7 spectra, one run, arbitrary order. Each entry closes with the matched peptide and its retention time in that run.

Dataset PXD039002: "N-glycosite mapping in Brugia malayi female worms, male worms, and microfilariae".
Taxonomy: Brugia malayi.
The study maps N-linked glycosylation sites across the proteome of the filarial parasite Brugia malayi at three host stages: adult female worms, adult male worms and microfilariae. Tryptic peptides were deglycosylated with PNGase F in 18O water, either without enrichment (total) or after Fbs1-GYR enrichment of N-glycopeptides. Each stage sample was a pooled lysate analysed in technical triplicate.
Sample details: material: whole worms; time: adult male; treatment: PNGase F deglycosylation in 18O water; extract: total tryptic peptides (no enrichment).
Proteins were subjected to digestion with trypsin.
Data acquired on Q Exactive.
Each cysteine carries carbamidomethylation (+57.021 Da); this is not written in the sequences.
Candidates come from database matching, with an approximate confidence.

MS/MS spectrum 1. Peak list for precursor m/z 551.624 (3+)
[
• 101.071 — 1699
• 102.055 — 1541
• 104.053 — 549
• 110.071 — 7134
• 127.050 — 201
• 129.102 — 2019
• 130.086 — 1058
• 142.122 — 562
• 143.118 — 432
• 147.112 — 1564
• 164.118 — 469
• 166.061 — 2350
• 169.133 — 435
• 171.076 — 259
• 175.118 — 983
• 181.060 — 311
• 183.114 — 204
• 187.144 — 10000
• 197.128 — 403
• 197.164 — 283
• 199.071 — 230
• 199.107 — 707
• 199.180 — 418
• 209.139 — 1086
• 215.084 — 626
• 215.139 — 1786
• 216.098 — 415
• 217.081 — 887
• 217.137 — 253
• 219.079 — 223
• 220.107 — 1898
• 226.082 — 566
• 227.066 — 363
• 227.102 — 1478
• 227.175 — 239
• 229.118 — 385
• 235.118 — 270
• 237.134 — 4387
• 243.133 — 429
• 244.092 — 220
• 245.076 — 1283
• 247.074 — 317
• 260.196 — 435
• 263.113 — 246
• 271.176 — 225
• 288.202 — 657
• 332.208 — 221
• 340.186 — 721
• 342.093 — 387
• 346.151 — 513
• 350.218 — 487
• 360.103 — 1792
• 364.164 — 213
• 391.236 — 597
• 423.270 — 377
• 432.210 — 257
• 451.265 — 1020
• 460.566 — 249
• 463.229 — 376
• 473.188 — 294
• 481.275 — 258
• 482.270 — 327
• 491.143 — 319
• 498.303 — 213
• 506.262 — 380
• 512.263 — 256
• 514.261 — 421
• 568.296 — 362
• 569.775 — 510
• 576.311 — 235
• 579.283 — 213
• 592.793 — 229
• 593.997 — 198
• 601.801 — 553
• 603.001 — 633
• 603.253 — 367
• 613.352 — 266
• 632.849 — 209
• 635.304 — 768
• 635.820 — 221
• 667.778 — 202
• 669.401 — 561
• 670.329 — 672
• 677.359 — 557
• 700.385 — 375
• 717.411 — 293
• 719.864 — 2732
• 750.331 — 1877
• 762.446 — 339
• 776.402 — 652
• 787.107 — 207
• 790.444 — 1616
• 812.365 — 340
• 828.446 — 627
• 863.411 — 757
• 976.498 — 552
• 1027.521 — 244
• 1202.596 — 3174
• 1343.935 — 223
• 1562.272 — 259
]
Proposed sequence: TIVHPELLDEDMLK (high)
Assigned peaks: [(187.144, "a2"), (110.071, "H immonium"), (237.134, "int. VH"), (1202.596, "y10"), (719.864, "y12(2+)"), (129.102, "y1-H2O"), (750.331, "y6"), (360.103, "int. DED"), (215.139, "b2"), (790.444, "b7"), (147.112, "y1"), (102.055, "E immonium"), (227.102, "int. PE"), (245.076, "int. DE"), (209.139, "int. VH-CO"), (130.086, "y1-NH3"), (451.265, "b4"), (217.081, "int. DE-CO"), (635.304, "y5"), (863.411, "y7"), (340.186, "int. PEL"), (199.107, "int. PE-CO"), (670.329, "y11(2+)"), (776.402, "y13(2+)"), (391.236, "y3"), (677.359, "b6"), (601.801, "y10(2+)"), (976.498, "y8"), (104.053, "M immonium"), (350.218, "int. IVH"), (260.196, "y2"), (243.133, "int. EL"), (199.180, "int. LL-CO"), (197.128, "b2-H2O"), (342.093, "int. DED-H2O"), (229.118, "int. LD"), (506.262, "y4"), (423.270, "a4"), (463.229, "int. VHPE"), (227.066, "int. DE-H2O"), (568.296, "int. PELLD"), (762.446, "a7"), (491.143, "int. DEDM"), (247.074, "int. DM"), (473.188, "int. LDED"), (235.118, "int. HP"), (432.210, "y7(2+)"), (227.175, "int. LL"), (592.793, "y10-H2O(2+)"), (219.079, "int. DM-CO")]
Elution time: 156.0 minutes

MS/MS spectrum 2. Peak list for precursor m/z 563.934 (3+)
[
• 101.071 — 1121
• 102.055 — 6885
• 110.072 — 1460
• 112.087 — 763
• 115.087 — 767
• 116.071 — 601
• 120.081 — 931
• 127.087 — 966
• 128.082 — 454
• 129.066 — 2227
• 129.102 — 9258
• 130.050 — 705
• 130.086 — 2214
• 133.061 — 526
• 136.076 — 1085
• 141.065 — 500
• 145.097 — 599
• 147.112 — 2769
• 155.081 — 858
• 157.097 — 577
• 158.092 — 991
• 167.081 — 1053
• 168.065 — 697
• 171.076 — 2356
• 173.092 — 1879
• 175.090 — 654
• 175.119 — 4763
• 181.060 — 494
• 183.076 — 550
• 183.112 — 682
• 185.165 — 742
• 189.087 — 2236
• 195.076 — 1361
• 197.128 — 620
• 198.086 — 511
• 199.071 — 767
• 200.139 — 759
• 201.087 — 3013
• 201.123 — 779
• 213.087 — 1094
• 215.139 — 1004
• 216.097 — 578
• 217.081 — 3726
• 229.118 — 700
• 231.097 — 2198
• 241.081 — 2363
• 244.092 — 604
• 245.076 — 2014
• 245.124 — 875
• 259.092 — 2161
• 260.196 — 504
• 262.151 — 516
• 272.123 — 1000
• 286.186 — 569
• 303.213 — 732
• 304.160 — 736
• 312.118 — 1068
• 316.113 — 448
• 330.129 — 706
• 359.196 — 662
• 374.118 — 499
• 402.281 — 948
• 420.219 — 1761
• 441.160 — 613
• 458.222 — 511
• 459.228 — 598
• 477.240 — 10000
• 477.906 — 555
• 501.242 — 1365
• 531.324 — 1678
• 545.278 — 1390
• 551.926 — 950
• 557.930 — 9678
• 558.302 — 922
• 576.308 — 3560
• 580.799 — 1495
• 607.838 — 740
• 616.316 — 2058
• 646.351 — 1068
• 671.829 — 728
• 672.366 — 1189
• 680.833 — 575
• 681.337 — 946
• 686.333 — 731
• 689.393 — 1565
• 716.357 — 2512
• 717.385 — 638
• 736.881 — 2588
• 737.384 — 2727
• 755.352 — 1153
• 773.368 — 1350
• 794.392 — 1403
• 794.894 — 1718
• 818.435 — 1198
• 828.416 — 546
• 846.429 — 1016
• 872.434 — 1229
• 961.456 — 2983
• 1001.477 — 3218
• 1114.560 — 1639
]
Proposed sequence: EEAEAAKDEADEVKR (high)
Assigned peaks: [(557.930, "p-H2O(3+)"), (102.055, "a1"), (175.119, "y1"), (961.456, "y8"), (716.357, "y13(2+)"), (241.081, "b2-H2O"), (231.097, "a2"), (259.092, "b2"), (616.316, "y11(2+)"), (531.324, "y4"), (580.799, "y10(2+)"), (545.278, "y9(2+)"), (312.118, "b3-H2O"), (646.351, "y5"), (846.429, "y7"), (272.123, "int. AEA"), (158.092, "y1-NH3"), (402.281, "y3"), (681.337, "y12(2+)+i"), (112.087, "R-NH3 immonium"), (303.213, "y2"), (671.829, "y12-H2O(2+)"), (330.129, "b3"), (359.196, "y6(2+)"), (717.385, "y6"), (441.160, "b4-H2O"), (680.833, "y12(2+)"), (286.186, "y2-NH3"), (477.906, "y13(3+)"), (828.416, "y7-H2O"), (316.113, "int. DEA")]
Elution time: 132.9 minutes

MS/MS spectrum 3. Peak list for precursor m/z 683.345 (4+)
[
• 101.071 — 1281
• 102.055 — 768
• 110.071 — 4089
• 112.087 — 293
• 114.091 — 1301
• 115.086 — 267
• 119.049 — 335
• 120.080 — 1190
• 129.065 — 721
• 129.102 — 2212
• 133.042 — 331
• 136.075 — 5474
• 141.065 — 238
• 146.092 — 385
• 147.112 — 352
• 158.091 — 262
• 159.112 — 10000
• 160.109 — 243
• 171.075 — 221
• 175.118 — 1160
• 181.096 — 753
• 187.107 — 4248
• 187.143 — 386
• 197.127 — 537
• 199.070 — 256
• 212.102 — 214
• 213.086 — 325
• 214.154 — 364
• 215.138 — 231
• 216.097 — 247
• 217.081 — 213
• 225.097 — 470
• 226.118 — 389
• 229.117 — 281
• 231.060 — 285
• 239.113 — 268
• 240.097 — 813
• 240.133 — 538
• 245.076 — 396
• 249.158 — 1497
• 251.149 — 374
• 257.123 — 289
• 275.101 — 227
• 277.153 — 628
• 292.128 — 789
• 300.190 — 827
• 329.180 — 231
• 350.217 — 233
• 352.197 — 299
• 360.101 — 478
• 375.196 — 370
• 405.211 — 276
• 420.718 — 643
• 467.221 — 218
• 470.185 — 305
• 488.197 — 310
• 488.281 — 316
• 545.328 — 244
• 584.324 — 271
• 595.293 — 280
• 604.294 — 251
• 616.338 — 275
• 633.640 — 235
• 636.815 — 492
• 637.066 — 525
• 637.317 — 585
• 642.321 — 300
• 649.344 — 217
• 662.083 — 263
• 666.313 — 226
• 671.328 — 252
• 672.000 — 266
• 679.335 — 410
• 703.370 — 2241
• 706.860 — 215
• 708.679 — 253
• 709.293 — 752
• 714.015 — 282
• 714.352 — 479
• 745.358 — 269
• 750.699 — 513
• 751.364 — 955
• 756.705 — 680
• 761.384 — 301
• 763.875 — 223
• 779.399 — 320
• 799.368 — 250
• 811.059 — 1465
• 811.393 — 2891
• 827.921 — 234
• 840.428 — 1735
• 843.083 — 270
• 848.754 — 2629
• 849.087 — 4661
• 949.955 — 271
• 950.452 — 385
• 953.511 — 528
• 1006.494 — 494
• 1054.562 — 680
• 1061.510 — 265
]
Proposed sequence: SVLYQQLDEKDDEITLHSQLAER (high)
Assigned peaks: [(159.112, "a2"), (136.075, "Y immonium"), (849.087, "y21(3+)+i"), (187.107, "b2"), (110.071, "H immonium"), (811.393, "y20(3+)+i"), (848.754, "y21(3+)"), (703.370, "y6"), (840.428, "y7"), (249.158, "int. LY-CO"), (811.059, "y20(3+)"), (101.071, "Q immonium"), (175.118, "y1"), (300.190, "b3"), (292.128, "int. YQ"), (102.055, "E immonium"), (756.705, "y19(3+)"), (1054.562, "y9"), (420.718, "y7(2+)"), (277.153, "int. LY"), (637.317, "y21(4+)+2i"), (197.127, "int. IT-H2O"), (953.511, "y8"), (637.066, "y21(4+)+i"), (1006.494, "y17(2+)"), (636.815, "y21(4+)"), (714.352, "y18(3+)+i"), (360.101, "int. DDE"), (225.097, "int. HS"), (245.076, "int. DE"), (187.143, "int. IT-CO"), (950.452, "y16(2+)+i"), (251.149, "int. LH"), (375.196, "y3"), (488.281, "y4"), (488.197, "int. DEKD"), (352.197, "int. TLH"), (112.087, "R-NH3 immonium"), (257.123, "int. QQ"), (231.060, "int. DD"), (714.015, "y18(3+)"), (229.117, "int. LD"), (595.293, "y15(3+)"), (405.211, "int. LYQ"), (616.338, "y5"), (949.955, "y16(2+)"), (584.324, "y10(2+)"), (1061.510, "y18-H2O(2+)"), (158.091, "y1-NH3"), (671.328, "y17(3+)"), (216.097, "int. SQ"), (633.640, "y16(3+)"), (827.921, "y14(2+)"), (215.138, "int. IT"), (329.180, "int. SQL"), (763.875, "y13(2+)"), (217.081, "int. DE-CO")]
Elution time: 154.6 minutes

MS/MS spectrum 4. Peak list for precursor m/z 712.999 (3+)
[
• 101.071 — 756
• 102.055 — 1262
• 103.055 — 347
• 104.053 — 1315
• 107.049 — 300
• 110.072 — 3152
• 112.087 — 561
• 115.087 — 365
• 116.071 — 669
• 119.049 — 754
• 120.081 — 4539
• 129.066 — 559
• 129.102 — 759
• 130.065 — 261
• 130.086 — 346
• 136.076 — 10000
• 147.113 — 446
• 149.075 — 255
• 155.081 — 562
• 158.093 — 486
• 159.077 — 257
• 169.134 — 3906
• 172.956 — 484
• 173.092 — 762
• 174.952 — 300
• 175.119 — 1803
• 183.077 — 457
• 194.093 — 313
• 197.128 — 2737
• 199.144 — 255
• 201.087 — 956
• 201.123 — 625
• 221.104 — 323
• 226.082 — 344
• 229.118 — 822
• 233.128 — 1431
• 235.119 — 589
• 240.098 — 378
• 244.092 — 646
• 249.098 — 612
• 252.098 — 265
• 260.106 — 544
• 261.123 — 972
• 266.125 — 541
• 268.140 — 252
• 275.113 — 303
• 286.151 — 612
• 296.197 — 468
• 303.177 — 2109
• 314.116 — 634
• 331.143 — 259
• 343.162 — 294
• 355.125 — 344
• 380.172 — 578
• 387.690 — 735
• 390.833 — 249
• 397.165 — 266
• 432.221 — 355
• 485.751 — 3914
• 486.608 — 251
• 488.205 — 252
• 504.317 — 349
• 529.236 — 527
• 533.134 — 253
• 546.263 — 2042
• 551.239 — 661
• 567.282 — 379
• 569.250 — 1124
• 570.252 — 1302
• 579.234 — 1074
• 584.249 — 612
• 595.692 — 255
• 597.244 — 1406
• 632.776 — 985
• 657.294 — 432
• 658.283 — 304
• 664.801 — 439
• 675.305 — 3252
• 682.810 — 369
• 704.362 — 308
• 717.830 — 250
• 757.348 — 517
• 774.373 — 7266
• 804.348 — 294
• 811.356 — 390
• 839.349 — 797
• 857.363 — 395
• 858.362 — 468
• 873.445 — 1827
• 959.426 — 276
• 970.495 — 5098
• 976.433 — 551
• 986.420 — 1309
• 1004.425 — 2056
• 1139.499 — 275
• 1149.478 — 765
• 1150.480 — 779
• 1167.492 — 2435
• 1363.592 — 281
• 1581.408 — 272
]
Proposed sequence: EAMQHPYFYPVVENEQR (high)
Assigned peaks: [(136.076, "Y immonium"), (774.373, "y6"), (970.495, "y8"), (120.081, "F immonium"), (485.751, "y8(2+)"), (169.134, "int. PV-CO"), (675.305, "y5"), (110.072, "H immonium"), (197.128, "int. PV"), (1167.492, "b9"), (303.177, "y2"), (1004.425, "b8"), (546.263, "y4"), (873.445, "y7"), (175.119, "y1"), (233.128, "int. PY-CO"), (597.244, "b5"), (104.053, "M immonium"), (986.420, "b8-H2O"), (102.055, "a1"), (569.250, "a5"), (579.234, "b5-H2O"), (632.776, "b10(2+)"), (261.123, "int. PY"), (201.087, "b2"), (229.118, "int. VE"), (839.349, "b7-H2O"), (1150.480, "b9-H2O+i"), (1149.478, "b9-H2O"), (173.092, "a2"), (101.071, "Q immonium"), (387.690, "y6(2+)"), (244.092, "int. EN"), (314.116, "b3-H2O"), (201.123, "int. VE-CO"), (584.249, "b9(2+)"), (286.151, "y2-NH3"), (235.119, "int. HP"), (112.087, "R-NH3 immonium"), (976.433, "a8"), (260.106, "int. MQ"), (266.125, "int. QH"), (529.236, "y4-NH3"), (757.348, "y6-NH3"), (158.093, "y1-NH3"), (296.197, "int. PVV"), (183.077, "b2-H2O"), (657.294, "y5-H2O"), (857.363, "b7"), (567.282, "y9(2+)"), (432.221, "y3"), (226.082, "int. EN-H2O"), (658.283, "y5-NH3"), (343.162, "int. VEN"), (1139.499, "a9"), (397.165, "int. MQH"), (331.143, "int. AMQ"), (199.144, "int. VV")]
Elution time: 145.2 minutes

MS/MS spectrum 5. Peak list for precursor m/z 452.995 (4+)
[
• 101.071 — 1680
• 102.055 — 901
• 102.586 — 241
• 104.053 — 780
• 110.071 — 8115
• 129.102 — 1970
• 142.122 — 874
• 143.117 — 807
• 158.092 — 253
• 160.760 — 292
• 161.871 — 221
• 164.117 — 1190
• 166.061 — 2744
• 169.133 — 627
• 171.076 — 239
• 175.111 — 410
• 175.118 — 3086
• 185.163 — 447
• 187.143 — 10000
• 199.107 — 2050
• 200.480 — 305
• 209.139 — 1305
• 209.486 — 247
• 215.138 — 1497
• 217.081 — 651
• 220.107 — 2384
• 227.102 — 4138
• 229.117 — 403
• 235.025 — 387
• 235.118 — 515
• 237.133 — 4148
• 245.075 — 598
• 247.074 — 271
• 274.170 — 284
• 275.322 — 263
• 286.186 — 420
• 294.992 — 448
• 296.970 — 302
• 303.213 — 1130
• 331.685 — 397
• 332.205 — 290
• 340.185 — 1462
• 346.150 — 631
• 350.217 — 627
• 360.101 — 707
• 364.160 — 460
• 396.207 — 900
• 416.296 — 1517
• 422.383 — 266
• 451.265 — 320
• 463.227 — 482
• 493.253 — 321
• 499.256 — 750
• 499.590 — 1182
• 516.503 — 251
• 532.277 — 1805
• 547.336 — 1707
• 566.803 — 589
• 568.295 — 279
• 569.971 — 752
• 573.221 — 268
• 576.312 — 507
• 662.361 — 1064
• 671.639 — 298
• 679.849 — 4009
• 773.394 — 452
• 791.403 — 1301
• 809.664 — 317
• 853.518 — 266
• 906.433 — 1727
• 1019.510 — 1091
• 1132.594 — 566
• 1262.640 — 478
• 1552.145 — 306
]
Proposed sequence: TIVHPELLDEDMLKR (high)
Assigned peaks: [(187.143, "a2"), (110.071, "H immonium"), (237.133, "int. VH"), (227.102, "int. PE"), (679.849, "y11(2+)"), (175.118, "y1"), (199.107, "int. PE-CO"), (532.277, "y13(3+)"), (906.433, "y7"), (547.336, "y4"), (416.296, "y3"), (215.138, "b2"), (340.185, "int. PEL"), (209.139, "int. VH-CO"), (791.403, "y6"), (499.590, "y12(3+)+i"), (303.213, "y2"), (1019.510, "y8"), (662.361, "y5"), (102.055, "E immonium"), (396.207, "y6(2+)"), (104.053, "M immonium"), (569.971, "y14(3+)"), (499.256, "y12(3+)"), (360.101, "int. DED"), (217.081, "int. DE-CO"), (346.150, "int. HPE-H2O"), (350.217, "int. IVH"), (245.075, "int. DE"), (566.803, "y9(2+)"), (1132.594, "y9"), (235.118, "int. HP"), (463.227, "int. VHPE"), (364.160, "int. HPE"), (773.394, "y6-H2O"), (286.186, "y2-NH3"), (229.117, "int. LD"), (331.685, "y5(2+)"), (451.265, "b4"), (274.170, "y4(2+)"), (568.295, "int. PELLD"), (247.074, "int. DM"), (158.092, "y1-NH3")]
Elution time: 161.6 minutes

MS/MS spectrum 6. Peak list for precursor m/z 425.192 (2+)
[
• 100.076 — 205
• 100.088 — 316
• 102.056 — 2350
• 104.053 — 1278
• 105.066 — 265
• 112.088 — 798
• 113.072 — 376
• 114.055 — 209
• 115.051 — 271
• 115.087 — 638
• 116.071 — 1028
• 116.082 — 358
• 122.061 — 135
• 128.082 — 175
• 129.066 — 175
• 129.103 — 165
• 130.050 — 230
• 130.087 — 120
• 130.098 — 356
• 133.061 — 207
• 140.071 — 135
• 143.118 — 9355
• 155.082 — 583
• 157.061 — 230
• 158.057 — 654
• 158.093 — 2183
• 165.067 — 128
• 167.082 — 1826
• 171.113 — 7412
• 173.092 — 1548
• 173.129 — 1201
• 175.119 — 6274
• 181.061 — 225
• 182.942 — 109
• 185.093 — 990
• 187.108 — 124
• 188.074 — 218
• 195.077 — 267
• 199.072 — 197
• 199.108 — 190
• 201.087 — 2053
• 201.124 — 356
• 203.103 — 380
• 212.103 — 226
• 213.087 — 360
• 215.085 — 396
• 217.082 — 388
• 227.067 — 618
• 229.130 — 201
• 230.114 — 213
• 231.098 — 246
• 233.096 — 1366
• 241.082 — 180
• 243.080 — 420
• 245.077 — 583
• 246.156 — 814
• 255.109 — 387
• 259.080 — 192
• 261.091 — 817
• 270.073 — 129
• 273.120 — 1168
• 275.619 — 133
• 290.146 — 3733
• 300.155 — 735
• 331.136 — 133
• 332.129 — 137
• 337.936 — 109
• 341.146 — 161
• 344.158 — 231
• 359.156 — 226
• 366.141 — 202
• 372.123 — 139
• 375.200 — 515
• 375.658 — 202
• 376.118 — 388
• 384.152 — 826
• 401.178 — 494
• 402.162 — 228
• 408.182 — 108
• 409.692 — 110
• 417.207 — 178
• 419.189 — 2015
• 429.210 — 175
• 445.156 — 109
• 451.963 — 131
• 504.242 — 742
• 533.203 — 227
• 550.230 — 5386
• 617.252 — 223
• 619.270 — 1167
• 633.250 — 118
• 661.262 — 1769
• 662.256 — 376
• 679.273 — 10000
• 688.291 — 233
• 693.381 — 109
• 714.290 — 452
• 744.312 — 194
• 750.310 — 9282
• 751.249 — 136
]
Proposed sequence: VAEMEDR (high)
Assigned peaks: [(679.273, "y5"), (143.118, "a2"), (750.310, "y6"), (171.113, "b2"), (175.119, "y1"), (550.230, "y4"), (290.146, "y2"), (102.056, "E immonium"), (158.093, "y1-NH3"), (201.087, "int. AE"), (419.189, "y3"), (661.262, "y5-H2O"), (173.092, "int. AE-CO"), (233.096, "int. EM-CO"), (104.053, "M immonium"), (273.120, "y2-NH3"), (261.091, "int. EM"), (112.088, "R-NH3 immonium"), (300.155, "b3"), (227.067, "int. ED-H2O"), (245.077, "int. ED"), (401.178, "y3-H2O"), (243.080, "int. EM-H2O"), (217.082, "int. ED-CO"), (376.118, "int. MED"), (402.162, "y3-NH3"), (533.203, "y4-NH3"), (375.658, "y6(2+)"), (332.129, "int. AEM"), (275.619, "y4(2+)"), (331.136, "y5-H2O(2+)")]
Elution time: 21.0 minutes

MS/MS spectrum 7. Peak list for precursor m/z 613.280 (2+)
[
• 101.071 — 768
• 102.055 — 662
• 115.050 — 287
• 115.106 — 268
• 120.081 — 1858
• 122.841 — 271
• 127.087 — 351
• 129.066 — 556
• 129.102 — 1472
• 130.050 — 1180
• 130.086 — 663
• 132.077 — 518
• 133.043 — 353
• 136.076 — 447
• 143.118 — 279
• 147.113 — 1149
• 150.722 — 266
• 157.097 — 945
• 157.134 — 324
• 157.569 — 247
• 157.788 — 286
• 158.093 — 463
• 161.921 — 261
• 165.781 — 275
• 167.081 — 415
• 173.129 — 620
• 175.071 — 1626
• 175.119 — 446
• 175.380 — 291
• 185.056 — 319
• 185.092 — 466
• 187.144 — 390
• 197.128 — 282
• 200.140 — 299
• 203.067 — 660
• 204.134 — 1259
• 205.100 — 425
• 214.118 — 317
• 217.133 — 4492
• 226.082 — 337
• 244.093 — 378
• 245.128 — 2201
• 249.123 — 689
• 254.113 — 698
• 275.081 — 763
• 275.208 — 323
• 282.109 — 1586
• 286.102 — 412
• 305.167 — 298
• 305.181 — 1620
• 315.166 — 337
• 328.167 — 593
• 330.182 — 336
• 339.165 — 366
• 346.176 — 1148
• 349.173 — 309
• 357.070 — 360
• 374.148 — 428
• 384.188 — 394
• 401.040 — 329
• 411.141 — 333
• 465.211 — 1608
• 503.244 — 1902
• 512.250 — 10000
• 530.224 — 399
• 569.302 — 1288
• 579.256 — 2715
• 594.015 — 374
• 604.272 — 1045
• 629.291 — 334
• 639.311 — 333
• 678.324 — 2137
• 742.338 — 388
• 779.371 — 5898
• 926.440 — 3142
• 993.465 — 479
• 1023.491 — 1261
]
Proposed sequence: DSPFTVNCTGK (high)
Assigned peaks: [(512.250, "y9(2+)"), (779.371, "y7"), (217.133, "int. PF-CO"), (926.440, "y8"), (579.256, "y5"), (245.128, "int. PF"), (678.324, "y6"), (503.244, "y9-H2O(2+)"), (120.081, "F immonium"), (175.071, "a2"), (305.181, "y3"), (465.211, "y4"), (282.109, "b3-H2O"), (129.102, "y1-H2O"), (1023.491, "y9"), (204.134, "y2"), (147.113, "y1"), (346.176, "int. PFT"), (604.272, "p-H2O(2+)"), (157.097, "int. SP-CO"), (275.081, "int. NC"), (249.123, "int. FT"), (130.086, "y1-NH3"), (203.067, "b2"), (328.167, "int. PFT-H2O"), (185.092, "int. SP"), (374.148, "int. VNC"), (167.081, "int. SP-H2O"), (530.224, "b5-H2O"), (133.043, "C(cam) immonium"), (315.166, "int. TVN"), (629.291, "b6-H2O"), (185.056, "b2-H2O"), (214.118, "int. VN")]
Elution time: 109.2 minutes